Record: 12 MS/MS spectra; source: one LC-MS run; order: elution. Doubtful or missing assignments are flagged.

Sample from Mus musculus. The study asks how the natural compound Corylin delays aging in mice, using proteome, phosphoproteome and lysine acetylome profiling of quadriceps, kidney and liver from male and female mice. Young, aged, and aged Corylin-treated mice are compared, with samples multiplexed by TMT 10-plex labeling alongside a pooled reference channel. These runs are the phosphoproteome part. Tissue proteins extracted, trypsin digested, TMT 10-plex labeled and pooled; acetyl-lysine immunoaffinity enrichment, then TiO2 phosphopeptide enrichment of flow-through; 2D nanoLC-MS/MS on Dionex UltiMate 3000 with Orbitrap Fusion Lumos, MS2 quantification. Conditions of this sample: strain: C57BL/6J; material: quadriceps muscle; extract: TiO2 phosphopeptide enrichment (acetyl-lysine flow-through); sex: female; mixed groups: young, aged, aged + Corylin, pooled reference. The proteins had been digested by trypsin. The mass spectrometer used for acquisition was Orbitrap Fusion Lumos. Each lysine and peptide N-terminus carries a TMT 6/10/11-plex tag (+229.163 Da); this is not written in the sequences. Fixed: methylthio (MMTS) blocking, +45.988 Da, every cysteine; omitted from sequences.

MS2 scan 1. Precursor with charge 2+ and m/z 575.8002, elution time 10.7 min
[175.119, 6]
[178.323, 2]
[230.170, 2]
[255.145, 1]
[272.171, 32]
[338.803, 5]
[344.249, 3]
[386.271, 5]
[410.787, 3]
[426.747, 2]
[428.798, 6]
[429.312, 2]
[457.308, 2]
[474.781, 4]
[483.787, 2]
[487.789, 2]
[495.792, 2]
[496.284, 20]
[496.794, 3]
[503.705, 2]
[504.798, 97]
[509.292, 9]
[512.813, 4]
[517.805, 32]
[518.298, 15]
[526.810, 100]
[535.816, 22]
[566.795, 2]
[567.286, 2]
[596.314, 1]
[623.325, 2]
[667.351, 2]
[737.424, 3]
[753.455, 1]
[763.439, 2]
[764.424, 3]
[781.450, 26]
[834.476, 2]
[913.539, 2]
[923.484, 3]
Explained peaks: y1 at 175.12 | whole tag at 230.17 | y2-NH3 at 255.15 | y2 at 272.17 | b1 at 386.27 | a2 at 429.31 | b2 at 457.31 | precursor-H3PO4++ at 526.81 | precursor-H2O++ at 566.80 | precursor-NH3++ at 567.29 | y6-H3PO4 at 596.31 | y7-H3PO4 at 667.35 | b6-H3PO4 at 781.45
Candidate: RAPGTS[Phospho]PR
Confidence: 95%
Other possibilities: -
Formula: C42[13C]4H81N15[15N]O16P | Theoretical neutral mass: 1149.5859 Da | Mass error: -0.0 ppm | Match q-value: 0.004 | Taxon: Mus musculus | Precursor neutral mass: 1149.586 Da

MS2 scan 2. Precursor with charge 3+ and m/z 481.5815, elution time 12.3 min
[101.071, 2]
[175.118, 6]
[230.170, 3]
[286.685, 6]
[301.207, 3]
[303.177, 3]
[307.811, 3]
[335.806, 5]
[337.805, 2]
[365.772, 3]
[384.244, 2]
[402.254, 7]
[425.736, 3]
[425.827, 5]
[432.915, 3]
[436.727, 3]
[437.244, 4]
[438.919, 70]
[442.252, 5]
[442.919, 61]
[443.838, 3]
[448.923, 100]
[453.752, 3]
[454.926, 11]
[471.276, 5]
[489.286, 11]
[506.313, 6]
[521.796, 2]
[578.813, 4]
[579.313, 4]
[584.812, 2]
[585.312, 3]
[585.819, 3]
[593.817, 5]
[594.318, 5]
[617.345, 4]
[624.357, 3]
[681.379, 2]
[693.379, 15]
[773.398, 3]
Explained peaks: immonium Q at 101.07 | y1 at 175.12 | whole tag at 230.17 | y4++ at 286.69 | b1 at 301.21 | y2 at 303.18 | b2-H2O at 384.24 | b2 at 402.25 | y3-NH3 at 442.25 | precursor-H3PO4+++ at 448.92 | b3-H2O at 471.28 | b3 at 489.29 | b8-H3PO4++ at 521.80 | b9-H3PO4++ at 585.82 | b4 at 617.35 | b6-H3PO4 at 773.40
Candidate: ATSQSS[Phospho]IRQR
Confidence: 60%
Other possibilities: ATSQS[Phospho]SIRQR - 40%
The site of the modification is ambiguous.
Taxon: Mus musculus | Precursor neutral mass: 1441.723 Da

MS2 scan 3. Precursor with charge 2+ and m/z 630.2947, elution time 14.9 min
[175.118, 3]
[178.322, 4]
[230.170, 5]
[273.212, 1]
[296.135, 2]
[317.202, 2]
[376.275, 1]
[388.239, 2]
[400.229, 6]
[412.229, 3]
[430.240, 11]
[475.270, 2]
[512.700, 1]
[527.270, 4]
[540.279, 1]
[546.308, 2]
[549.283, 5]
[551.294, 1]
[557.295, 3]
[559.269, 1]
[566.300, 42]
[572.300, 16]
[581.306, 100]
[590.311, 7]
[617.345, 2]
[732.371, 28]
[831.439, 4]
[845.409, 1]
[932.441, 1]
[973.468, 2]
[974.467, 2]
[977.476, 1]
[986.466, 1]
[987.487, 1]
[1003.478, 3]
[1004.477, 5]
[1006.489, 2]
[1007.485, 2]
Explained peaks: y1 at 175.12 | whole tag at 230.17 | b1 at 317.20 | b2 at 388.24 | y4-H3PO4 at 430.24 | b3 at 475.27 | b4 at 546.31 | precursor-H3PO4++ at 581.31 | b5 at 617.35 | b6 at 732.37 | b7 at 831.44 | y9-H3PO4 at 845.41 | b9-H3PO4 at 987.49
Candidate: SASAADVSS[Phospho]R
Confidence: 50%
Other possibilities: SASAADVS[Phospho]SR - 45%
The site of the modification is ambiguous.
Taxon: Mus musculus | Precursor neutral mass: 1258.575 Da

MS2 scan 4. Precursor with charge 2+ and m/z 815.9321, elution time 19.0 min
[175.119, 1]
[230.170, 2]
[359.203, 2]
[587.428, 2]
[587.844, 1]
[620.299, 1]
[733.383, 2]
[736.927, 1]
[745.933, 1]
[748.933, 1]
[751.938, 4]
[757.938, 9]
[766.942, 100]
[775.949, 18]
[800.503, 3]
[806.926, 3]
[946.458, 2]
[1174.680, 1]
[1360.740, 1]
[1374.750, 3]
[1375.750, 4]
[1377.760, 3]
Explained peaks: y1 at 175.12 | whole tag at 230.17 | y3 at 359.20 | b1 at 587.43 | b8-H3PO4++ at 587.84 | y6 at 620.30 | y7 at 733.38 | precursor-H3PO4++ at 766.94 | b4-H3PO4 at 800.50 | precursor-H2O++ at 806.93 | y10-H3PO4 at 946.46 | b8-H3PO4 at 1174.68
Candidate: KSGS[Phospho]ISSSPSR
Confidence: 50%
Other possibilities: KS[Phospho]GSISSSPSR - 45%
The site of the modification is ambiguous.
Taxon: Mus musculus | Precursor neutral mass: 1629.850 Da

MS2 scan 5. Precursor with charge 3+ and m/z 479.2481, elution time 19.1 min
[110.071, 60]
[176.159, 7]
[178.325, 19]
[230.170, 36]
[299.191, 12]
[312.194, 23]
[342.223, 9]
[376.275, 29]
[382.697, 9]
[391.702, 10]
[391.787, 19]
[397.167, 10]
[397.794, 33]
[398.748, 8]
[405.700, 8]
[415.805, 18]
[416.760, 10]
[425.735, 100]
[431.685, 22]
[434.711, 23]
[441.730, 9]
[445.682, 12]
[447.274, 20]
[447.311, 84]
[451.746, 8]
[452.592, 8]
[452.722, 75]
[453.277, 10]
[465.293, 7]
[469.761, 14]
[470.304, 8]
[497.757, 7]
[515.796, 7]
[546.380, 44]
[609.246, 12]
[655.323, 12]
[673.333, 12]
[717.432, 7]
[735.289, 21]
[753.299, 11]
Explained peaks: immonium H at 110.07 | whole tag at 230.17 | y4++ at 342.22 | y1 at 376.28 | b1 at 397.17 | b6++ at 445.68 | y2 at 447.31 | y3 at 546.38 | b3 at 609.25 | b5-H3PO4 at 655.32 | b5-H2O at 735.29 | b5 at 753.30
Candidate: S[Phospho]PDSGHVAK
Confidence: 99%
Other possibilities: -
Formula: C53[13C]8H101N14[15N]2O21P | Theoretical neutral mass: 1434.7274 Da | Mass error: -3.4 ppm | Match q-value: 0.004 | Taxon: Mus musculus | Precursor neutral mass: 1434.722 Da

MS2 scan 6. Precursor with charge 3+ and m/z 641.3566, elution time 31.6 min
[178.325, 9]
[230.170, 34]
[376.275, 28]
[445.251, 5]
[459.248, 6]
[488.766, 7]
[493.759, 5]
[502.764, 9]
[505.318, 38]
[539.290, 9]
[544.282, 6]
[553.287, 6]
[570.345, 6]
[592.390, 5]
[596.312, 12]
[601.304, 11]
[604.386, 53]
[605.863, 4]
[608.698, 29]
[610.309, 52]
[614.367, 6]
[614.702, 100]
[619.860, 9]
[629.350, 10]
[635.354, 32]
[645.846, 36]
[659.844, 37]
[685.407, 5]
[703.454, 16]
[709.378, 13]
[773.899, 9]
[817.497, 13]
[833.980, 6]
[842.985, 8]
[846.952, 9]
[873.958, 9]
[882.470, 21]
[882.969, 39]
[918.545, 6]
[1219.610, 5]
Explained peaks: whole tag at 230.17 | y1 at 376.28 | b3++ at 459.25 | b4-H2O++ at 493.76 | b4++ at 502.76 | y2 at 505.32 | b5-H2O++ at 544.28 | b5++ at 553.29 | b6-H2O++ at 601.30 | y3 at 604.39 | precursor-H3PO4+++ at 608.70 | b6++ at 610.31 | precursor-H2O+++ at 635.35 | b7++ at 659.84 | y4 at 703.45 | b8++ at 709.38 | b9++ at 773.90 | y5 at 817.50 | y6 at 918.55 | b6 at 1219.61
Candidate: KY[Phospho]SSTNVVEK
Confidence: 98%
Other possibilities: -
Formula: C74[13C]12H144N16[15N]3O27P | Theoretical neutral mass: 1921.0530 Da | Mass error: -2.6 ppm | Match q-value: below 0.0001 | Taxon: Mus musculus | Precursor neutral mass: 1921.048 Da

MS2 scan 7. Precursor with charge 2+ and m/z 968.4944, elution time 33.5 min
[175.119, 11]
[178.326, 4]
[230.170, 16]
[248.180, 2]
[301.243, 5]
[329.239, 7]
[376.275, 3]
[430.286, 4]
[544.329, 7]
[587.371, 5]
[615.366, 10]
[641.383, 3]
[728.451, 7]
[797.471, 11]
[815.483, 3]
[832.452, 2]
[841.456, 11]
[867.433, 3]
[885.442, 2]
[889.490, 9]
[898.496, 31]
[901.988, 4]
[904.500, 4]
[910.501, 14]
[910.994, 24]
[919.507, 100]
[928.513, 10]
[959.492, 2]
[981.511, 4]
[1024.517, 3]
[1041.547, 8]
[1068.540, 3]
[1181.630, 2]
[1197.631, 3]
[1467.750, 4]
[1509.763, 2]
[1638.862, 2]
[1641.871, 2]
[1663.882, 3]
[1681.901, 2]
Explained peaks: y1 at 175.12 | whole tag at 230.17 | a1 at 301.24 | b1 at 329.24 | b2 at 430.29 | b3 at 544.33 | a4 at 587.37 | b4 at 615.37 | y6 at 641.38 | b5 at 728.45 | b6-H3PO4 at 797.47 | b15-H3PO4++ at 832.45 | precursor-H3PO4++ at 919.51 | precursor-H2O++ at 959.49 | y10-NH3 at 1024.52 | y10 at 1041.55 | b10-H3PO4 at 1197.63 | y15-H3PO4 at 1509.76 | b15-H3PO4 at 1663.88
Candidate: VTNAIS[Phospho]PESSPGVGRR
Confidence: 90%
Other possibilities: VTNAISPESS[Phospho]PGVGRR - 5%
The site of the modification is ambiguous.
Formula: C75[13C]4H136N24[15N]O29P | Theoretical neutral mass: 1934.9778 Da | Mass error: -1.8 ppm | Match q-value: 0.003 | Taxon: Mus musculus | Precursor neutral mass: 1934.974 Da

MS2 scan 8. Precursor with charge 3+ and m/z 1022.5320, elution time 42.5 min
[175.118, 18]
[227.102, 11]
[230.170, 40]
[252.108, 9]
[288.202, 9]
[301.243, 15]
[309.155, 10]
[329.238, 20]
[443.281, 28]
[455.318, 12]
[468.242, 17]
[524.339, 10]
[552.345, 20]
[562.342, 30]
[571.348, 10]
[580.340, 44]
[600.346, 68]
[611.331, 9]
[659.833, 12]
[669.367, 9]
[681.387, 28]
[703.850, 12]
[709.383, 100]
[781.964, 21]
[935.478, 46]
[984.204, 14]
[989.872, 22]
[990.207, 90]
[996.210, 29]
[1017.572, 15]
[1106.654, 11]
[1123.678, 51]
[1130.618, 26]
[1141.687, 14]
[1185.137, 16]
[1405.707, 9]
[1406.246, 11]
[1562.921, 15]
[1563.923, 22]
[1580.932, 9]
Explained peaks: y1 at 175.12 | int EP at 227.10 | whole tag at 230.17 | int NH at 252.11 | y2 at 288.20 | a1 at 301.24 | b1 at 329.24 | b2 at 443.28 | int PK at 455.32 | b6++ at 468.24 | a3 at 552.35 | y8-H3PO4++ at 562.34 | b3 at 580.34 | y5 at 600.35 | y8++ at 611.33 | b11++ at 659.83 | y6-H3PO4 at 669.37 | a4 at 681.39 | b4 at 709.38 | y13-H3PO4++ at 781.96 | b6 at 935.48 | precursor-H3PO4+++ at 989.87 | y8-H3PO4 at 1123.68 | y13-H3PO4 at 1562.92 | y13-H3PO4 M+1 at 1563.92
Candidate: VNHEPEPASGASPGATIPKS[Phospho]PSQLR
Confidence: 98%
Other possibilities: -
Formula: C124[13C]8H216N35[15N]2O44P | Theoretical neutral mass: 3064.5749 Da | Mass error: -0.2 ppm | Taxon: Mus musculus | Precursor neutral mass: 3064.574 Da

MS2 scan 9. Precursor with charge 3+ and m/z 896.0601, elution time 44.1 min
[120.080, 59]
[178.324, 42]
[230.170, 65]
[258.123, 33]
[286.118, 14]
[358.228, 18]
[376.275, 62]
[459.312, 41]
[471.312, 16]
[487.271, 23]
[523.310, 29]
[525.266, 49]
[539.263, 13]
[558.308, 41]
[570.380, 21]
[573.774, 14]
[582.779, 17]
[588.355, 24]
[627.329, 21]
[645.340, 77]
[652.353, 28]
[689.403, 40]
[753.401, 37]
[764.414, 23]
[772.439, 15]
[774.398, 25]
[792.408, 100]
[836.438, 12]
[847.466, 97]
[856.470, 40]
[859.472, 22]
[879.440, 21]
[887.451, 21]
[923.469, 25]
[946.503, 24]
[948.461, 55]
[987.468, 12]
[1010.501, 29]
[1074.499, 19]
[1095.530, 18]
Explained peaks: immonium F at 120.08 | whole tag at 230.17 | b1 at 358.23 | y1 at 376.28 | y2-CH4SO at 459.31 | b2 at 487.27 | y2 at 523.31 | b3 at 558.31 | y3-CH4SO at 588.36 | b4-H2O at 627.33 | b4 at 645.34 | y3 at 652.35 | y4-CH4SO at 689.40 | y4 at 753.40 | a5 at 764.41 | b5-H2O at 774.40 | b5 at 792.41 | y5-CH4SO at 836.44 | b6 at 879.44 | y6-CH4SO at 923.47 | b7-H3PO4 at 948.46 | y6 at 987.47 | y7-CH4SO at 1010.50 | y7 at 1074.50 | b8-H3PO4 at 1095.53
Candidate: QEASFSS[Phospho]FSSSSASSM[Oxidation]TEM[Oxidation]K
Confidence: 50%
Other possibilities: QEASFSSFSS[Phospho]SSASSM[Oxidation]TEM[Oxidation]K - 15%; QEASFSSFS[Phospho]SSSASSM[Oxidation]TEM[Oxidation]K - 15%; QEASFSSFSSSS[Phospho]ASSM[Oxidation]TEM[Oxidation]K - 10%; other - 10%
The site of the modification is ambiguous.
Taxon: Mus musculus | Precursor neutral mass: 2685.158 Da

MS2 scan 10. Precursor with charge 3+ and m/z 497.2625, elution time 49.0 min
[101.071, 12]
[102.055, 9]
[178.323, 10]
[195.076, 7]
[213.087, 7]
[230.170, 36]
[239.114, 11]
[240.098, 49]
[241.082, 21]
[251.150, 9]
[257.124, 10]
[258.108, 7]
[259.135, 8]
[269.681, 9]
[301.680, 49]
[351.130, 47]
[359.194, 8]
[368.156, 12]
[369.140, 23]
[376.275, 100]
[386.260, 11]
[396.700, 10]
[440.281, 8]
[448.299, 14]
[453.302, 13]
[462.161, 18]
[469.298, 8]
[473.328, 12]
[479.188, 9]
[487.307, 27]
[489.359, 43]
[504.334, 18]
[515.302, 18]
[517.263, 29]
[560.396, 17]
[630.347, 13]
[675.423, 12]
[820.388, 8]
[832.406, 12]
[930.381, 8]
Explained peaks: whole tag at 230.17 | y1 at 376.28 | y2 at 489.36 | b3-H3PO4 at 517.26 | y3 at 560.40 | b4-H3PO4 at 630.35 | y4 at 675.42 | b6-H3PO4 at 832.41 | b6 at 930.38
Candidate: AM[Oxidation]S[Phospho]LSDALK
Confidence: 98%
Other possibilities: -
Formula: C55[13C]8H111N12[15N]2O22PS | Theoretical neutral mass: 1488.7665 Da | Mass error: -0.5 ppm | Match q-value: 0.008 | Taxon: Mus musculus | Precursor neutral mass: 1488.766 Da

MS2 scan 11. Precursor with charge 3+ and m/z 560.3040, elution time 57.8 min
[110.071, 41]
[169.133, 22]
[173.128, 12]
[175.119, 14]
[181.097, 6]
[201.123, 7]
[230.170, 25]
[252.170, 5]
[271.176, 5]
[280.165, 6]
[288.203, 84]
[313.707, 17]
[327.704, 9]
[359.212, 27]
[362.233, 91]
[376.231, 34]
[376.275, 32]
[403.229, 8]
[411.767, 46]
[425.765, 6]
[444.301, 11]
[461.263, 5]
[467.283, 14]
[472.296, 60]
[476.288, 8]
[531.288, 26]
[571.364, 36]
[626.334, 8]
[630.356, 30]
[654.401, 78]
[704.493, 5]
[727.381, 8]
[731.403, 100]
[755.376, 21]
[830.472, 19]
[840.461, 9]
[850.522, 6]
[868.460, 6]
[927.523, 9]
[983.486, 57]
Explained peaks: int VT-CO at 173.13 | y1 at 175.12 | int VT at 201.12 | whole tag at 230.17 | y2-NH3 at 271.18 | y2 at 288.20 | b1 at 359.21 | y3 at 403.23 | a2 at 444.30 | b2 at 472.30 | y4 at 531.29 | b3 at 571.36 | y5 at 630.36 | b4-H3PO4 at 654.40 | y6 at 731.40 | y7 at 830.47 | b6-H3PO4 at 850.52 | y8 at 927.52
Candidate: EIVT[Phospho]PVTVQDLR
Confidence: 99%
Other possibilities: -
Formula: C68[13C]4H125N17[15N]O25P | Theoretical neutral mass: 1677.8905 Da | Mass error: -0.2 ppm | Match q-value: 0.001 | Taxon: Mus musculus | Precursor neutral mass: 1677.890 Da

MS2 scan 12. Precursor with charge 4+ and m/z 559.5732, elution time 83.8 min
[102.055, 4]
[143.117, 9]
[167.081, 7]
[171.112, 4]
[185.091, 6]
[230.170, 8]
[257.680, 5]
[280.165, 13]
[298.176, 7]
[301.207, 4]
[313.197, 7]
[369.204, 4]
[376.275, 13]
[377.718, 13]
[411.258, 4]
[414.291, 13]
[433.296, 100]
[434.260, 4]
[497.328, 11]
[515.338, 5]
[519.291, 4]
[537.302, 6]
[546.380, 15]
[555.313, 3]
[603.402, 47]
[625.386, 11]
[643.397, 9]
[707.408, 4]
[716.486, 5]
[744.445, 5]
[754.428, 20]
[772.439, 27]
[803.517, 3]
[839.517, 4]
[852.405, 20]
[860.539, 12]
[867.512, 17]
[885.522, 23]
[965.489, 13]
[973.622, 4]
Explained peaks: immonium E at 102.06 | int LG-CO at 143.12 | int PS-H2O at 167.08 | int LG at 171.11 | int PS at 185.09 | whole tag at 230.17 | int LPS-H2O at 280.17 | int LPS at 298.18 | b1 at 301.21 | y1 at 376.28 | int LPSL at 411.26 | b2 at 414.29 | y2 at 433.30 | b3-H3PO4 at 497.33 | y3 at 546.38 | precursor-NH3++++ at 555.31 | y4 at 603.40 | b4-H3PO4 at 625.39 | y5 at 716.49 | b5-H3PO4 at 754.43 | y6 at 803.52 | b5 at 852.41 | y7 at 860.54 | b6-H3PO4 at 867.51 | b6 at 965.49 | y8 at 973.62
Candidate: AIT[Phospho]QELPSLLGSIGLGK
Confidence: 98%
Other possibilities: -
Formula: C92[13C]8H174N21[15N]2O31P | Theoretical neutral mass: 2234.2693 Da | Mass error: -2.5 ppm | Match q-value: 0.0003 | Taxon: Mus musculus | Precursor neutral mass: 2234.264 Da